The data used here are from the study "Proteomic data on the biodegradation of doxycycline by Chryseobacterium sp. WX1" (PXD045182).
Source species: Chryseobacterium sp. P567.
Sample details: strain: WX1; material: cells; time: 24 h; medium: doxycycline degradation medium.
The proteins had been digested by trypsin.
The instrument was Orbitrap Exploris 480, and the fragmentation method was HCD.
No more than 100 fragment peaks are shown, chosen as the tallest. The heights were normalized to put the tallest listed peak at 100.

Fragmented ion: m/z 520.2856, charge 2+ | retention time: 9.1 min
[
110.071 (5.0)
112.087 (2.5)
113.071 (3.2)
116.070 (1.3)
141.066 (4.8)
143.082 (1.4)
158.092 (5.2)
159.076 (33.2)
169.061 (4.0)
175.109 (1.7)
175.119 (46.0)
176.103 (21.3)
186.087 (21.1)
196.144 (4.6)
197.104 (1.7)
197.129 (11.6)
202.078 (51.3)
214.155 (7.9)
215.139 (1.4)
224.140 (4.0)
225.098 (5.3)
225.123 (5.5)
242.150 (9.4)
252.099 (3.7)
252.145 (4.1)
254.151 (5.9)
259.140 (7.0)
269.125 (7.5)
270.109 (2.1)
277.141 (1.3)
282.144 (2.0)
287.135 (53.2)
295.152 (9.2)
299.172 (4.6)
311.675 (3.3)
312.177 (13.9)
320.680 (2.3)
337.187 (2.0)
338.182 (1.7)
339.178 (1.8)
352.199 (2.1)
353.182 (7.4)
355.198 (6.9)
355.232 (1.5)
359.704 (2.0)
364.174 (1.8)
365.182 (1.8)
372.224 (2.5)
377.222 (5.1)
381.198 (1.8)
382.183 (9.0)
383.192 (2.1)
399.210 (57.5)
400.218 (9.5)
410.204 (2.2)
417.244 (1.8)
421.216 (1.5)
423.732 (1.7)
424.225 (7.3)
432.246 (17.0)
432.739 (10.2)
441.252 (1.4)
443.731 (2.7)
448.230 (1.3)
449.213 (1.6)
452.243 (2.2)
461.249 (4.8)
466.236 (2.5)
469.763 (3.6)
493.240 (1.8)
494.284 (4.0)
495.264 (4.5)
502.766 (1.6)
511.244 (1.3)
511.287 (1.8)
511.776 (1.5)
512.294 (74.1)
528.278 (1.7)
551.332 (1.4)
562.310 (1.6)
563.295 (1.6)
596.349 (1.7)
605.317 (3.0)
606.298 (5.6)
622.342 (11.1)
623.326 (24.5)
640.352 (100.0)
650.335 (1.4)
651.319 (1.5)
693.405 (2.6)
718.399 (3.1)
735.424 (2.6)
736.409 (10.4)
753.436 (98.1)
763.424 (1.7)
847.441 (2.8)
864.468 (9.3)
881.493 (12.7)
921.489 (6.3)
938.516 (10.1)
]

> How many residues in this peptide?
9 amino acid residues.

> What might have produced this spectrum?
1) TGQLQLSHR	secure

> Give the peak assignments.
110.07 immonium H | 112.09 immonium R-NH3 | 141.07 b2-H2O | 158.09 y1-NH3 | 159.08 b2 | 175.12 y1 | 186.09 int(GQ) | 197.10 int(SH-CO) | 214.16 int(QL-CO) | 225.10 int(SH) | 242.15 int(QL) | 259.14 a3 | 269.13 b3-H2O | 270.11 b3-NH3 | 287.14 b3 | 295.15 y2-NH3 | 299.17 int(GQL) | 311.68 y5-H2O 2+ | 312.18 y2 | 320.68 y5 2+ | 338.18 int(LSH) | 355.23 int(LQL) | 372.22 a4 | 377.22 y6 2+ | 381.20 y3-H2O | 382.18 y3-NH3 | 383.19 b4-NH3 | 399.21 y3 | 400.22 b4 | 424.23 b8-H2O 2+ | 432.25 y7-H2O 2+ | 432.74 y7-NH3 2+ | 441.25 y7 2+ | 461.25 y8-NH3 2+ | 469.76 y8 2+ | 494.28 y4-H2O | 495.26 y4-NH3 | 511.78 p-NH3 2+ | 512.29 y4 | 528.28 b5 | 622.34 y5-H2O | 623.33 y5-NH3 | 640.35 y5 | 735.42 y6-H2O | 736.41 y6-NH3 | 753.44 y6 | 847.44 b8-H2O | 864.47 y7-NH3 | 881.49 y7 | 921.49 y8-NH3 | 938.52 y8

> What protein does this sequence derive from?
Small ribosomal subunit protein bS1 (EG352_22115, A0A1Z3VXW2, Chryseobacterium indologenes), residues 110 to 118 (other genes whose proteins hold it: 3).

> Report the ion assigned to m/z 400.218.
The m/z 400.218 peak is b4, meaning the first 4 residues (TGQL), charge 1+.